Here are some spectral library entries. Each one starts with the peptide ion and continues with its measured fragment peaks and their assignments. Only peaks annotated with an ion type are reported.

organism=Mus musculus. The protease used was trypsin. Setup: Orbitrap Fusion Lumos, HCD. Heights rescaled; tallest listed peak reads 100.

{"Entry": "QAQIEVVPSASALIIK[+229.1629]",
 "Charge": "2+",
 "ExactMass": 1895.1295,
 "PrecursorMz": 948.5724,
 "data": [[1227.787, 12.2, "y10"], [1129.721, 100.0, "y9 isotope"], [1128.718, 71.3, "y9"], [944.634, 6.8, "y7"], [873.597, 11.4, "y6"], [786.565, 9.8, "y5"], [715.528, 16.9, "y4"], [651.346, 7.1, "b6-H2O"], [602.444, 34.2, "y3"], [570.289, 9.5, "b5"], [553.262, 8.4, "b5-NH3"], [552.278, 14.6, "b5-H2O"], [527.283, 32.2, "internal PSASAL"], [489.360, 48.5, "y2"], [441.246, 6.8, "b4"], [424.219, 19.6, "b4-NH3"], [423.235, 7.1, "b4-H2O"], [414.199, 13.6, "internal PSASA"], [376.276, 47.4, "y1"], [371.193, 12.0, "internal QIE"], [342.203, 7.0, "internal IEV"], [328.162, 47.6, "b3"], [311.135, 59.8, "b3-NH3"], [310.151, 20.2, "b3-H2O"], [243.134, 15.4, "internal IE"], [230.170, 17.5, "cleaved tag"], [200.103, 21.9, "b2"], [197.128, 7.7, "internal VP"], [183.076, 7.9, "b2-NH3"], [182.092, 11.1, "b2-H2O"]]}
Confidence: secure, 99%

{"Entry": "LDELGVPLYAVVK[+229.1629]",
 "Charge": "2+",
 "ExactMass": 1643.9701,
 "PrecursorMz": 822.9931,
 "data": [[1018.649, 100.0, "y7"], [921.597, 11.1, "y6"], [808.513, 45.8, "y5"], [645.450, 54.7, "y4"], [574.413, 47.4, "y3"], [544.313, 18.8, "internal PLYAV"], [475.345, 85.4, "y2"], [445.245, 47.7, "internal PLYA"], [415.183, 35.8, "internal DELG"], [376.276, 85.4, "y1"], [374.208, 32.8, "internal PLY"], [358.161, 37.7, "b3"], [340.151, 9.9, "b3-H2O"], [270.181, 10.0, "internal LGV"], [245.077, 32.7, "internal DE"], [243.134, 7.3, "internal EL"], [235.108, 7.6, "internal YA"], [230.170, 36.6, "cleaved tag"], [229.118, 35.3, "b2"], [225.123, 10.9, "internal EL-H2O"], [215.139, 9.0, "internal EL-CO"], [211.144, 35.8, "internal PL"], [201.123, 11.5, "a2"], [197.129, 8.3, "internal VP"], [183.149, 32.9, "internal PL-CO"], [171.113, 7.0, "internal LG"], [136.076, 7.4, "immonium Y"]]}
Confidence: secure, 99%

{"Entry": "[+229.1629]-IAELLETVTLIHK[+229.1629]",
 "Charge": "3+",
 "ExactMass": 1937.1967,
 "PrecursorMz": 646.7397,
 "data": [[1199.706, 4.8, "b9"], [1181.696, 10.1, "b9-H2O"], [1081.652, 7.3, "b8-H2O isotope"], [1080.650, 6.6, "b8-H2O"], [1000.594, 24.3, "b7 isotope"], [999.591, 24.2, "b7"], [982.584, 24.5, "b7-H2O isotope"], [981.581, 23.8, "b7-H2O"], [898.544, 50.7, "b6"], [840.550, 18.4, "y5"], [769.501, 56.4, "b5"], [739.503, 14.0, "y4"], [656.418, 73.0, "b4"], [626.418, 34.4, "y3"], [543.334, 33.1, "b3"], [513.335, 100.0, "y2"], [414.291, 6.3, "b2"], [376.276, 60.4, "y1"], [343.254, 7.6, "b1"], [315.259, 5.3, "a1"], [313.713, 5.2, "y3^2"], [257.171, 32.2, "y2^2"], [243.134, 4.3, "internal EL"], [230.170, 30.7, "cleaved tag"], [201.123, 5.5, "internal TV"], [173.128, 5.2, "internal TV-CO"]]}
Confidence: secure, 99%

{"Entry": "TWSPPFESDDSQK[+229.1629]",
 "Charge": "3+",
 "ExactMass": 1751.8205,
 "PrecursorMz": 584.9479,
 "data": [[1037.494, 8.1, "y7"], [908.454, 12.9, "y6"], [821.420, 8.0, "y5"], [706.394, 15.5, "y4"], [591.367, 40.6, "y3"], [574.340, 8.6, "y3-NH3"], [504.335, 29.1, "y2"], [487.308, 22.3, "y2-NH3"], [471.224, 9.8, "internal PPFE"], [376.276, 100.0, "y1"], [288.135, 15.0, "b2"], [260.139, 22.6, "a2"], [245.128, 8.0, "internal PF"], [244.157, 8.3, "y2-NH3^2"], [230.170, 58.7, "cleaved tag"], [217.134, 8.5, "internal PF-CO"], [185.092, 8.8, "internal SP"], [159.092, 20.6, "immonium W"], [157.097, 11.8, "internal SP-CO"], [120.081, 23.6, "immonium F"]]}
Confidence: secure, 99%